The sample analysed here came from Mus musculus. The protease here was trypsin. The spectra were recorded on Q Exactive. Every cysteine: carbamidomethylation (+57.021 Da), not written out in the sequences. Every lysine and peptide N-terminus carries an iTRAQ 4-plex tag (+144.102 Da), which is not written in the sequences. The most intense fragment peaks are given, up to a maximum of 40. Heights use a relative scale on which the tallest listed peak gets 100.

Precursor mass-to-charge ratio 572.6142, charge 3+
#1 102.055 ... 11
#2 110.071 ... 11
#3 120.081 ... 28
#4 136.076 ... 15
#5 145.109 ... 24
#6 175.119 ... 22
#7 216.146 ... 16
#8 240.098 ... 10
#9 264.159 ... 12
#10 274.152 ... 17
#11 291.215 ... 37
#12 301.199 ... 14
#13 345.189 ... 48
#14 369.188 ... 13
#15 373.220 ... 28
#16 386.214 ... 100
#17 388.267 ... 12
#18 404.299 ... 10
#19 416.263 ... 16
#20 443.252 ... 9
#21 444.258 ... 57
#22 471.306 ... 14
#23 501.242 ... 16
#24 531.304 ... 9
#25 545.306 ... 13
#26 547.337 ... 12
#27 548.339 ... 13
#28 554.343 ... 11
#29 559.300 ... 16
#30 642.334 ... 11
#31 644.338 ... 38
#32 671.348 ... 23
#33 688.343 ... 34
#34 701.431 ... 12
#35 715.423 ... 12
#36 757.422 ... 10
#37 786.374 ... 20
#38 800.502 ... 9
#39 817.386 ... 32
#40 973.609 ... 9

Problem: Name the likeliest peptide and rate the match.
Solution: EVWEELDGLDPNR
Estimated confidence: very strong

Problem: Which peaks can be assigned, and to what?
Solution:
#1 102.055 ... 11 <immonium E>
#2 110.071 ... 11 <unknown>
#3 120.081 ... 28 <unknown>
#4 136.076 ... 15 <unknown>
#5 145.109 ... 24 <intact tag>
#6 175.119 ... 22 <y1>
#7 216.146 ... 16 <unknown>
#8 240.098 ... 10 <unknown>
#9 264.159 ... 12 <unknown>
#10 274.152 ... 17 <b1>
#11 291.215 ... 37 <unknown>
#12 301.199 ... 14 <unknown>
#13 345.189 ... 48 <unknown>
#14 369.188 ... 13 <y3-NH3>
#15 373.220 ... 28 <b2>
#16 386.214 ... 100 <y3>
#17 388.267 ... 12 <unknown>
#18 404.299 ... 10 <unknown>
#19 416.263 ... 16 <unknown>
#20 443.252 ... 9 <unknown>
#21 444.258 ... 57 <unknown>
#22 471.306 ... 14 <unknown>
#23 501.242 ... 16 <y4>
#24 531.304 ... 9 <a3>
#25 545.306 ... 13 <unknown>
#26 547.337 ... 12 <unknown>
#27 548.339 ... 13 <unknown>
#28 554.343 ... 11 <unknown>
#29 559.300 ... 16 <b3>
#30 642.334 ... 11 <unknown>
#31 644.338 ... 38 <unknown>
#32 671.348 ... 23 <y6>
#33 688.343 ... 34 <b4>
#34 701.431 ... 12 <unknown>
#35 715.423 ... 12 <unknown>
#36 757.422 ... 10 <unknown>
#37 786.374 ... 20 <y7>
#38 800.502 ... 9 <unknown>
#39 817.386 ... 32 <b5>
#40 973.609 ... 9 <unknown>

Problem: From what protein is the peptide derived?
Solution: Nucleobindin-1 (Nucb1, Q02819), residues 229 to 241.